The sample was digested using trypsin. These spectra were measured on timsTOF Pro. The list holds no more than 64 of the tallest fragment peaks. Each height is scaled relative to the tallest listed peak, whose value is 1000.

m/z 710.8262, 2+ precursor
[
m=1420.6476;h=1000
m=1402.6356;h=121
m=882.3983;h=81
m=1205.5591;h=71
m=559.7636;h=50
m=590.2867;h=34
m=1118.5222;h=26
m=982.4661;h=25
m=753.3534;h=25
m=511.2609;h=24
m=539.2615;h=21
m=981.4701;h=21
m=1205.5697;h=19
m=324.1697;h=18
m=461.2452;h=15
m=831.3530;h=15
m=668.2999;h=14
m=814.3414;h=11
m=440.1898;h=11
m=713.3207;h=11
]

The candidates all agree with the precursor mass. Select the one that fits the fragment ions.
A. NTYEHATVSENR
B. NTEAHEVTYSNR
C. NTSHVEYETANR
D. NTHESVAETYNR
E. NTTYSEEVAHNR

Answer: C (NTSHVEYETANR).

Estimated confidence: almost certain
Interpreted peaks: {"y4": 461.2452, "y5": 590.2867, "y6": 753.3534, "y7": 882.3983, "y8": 981.4701, "y9": 1118.5222, "y9++": 559.7636, "y10": 1205.5591, "b4": 440.1898, "b5": 539.2615, "b6": 668.2999, "b7": 831.3530, "b7-NH3": 814.3414, "a5": 511.2609, "p": 1420.6476, "int(SHV)": 324.1697, "y8 isotope": 982.4661}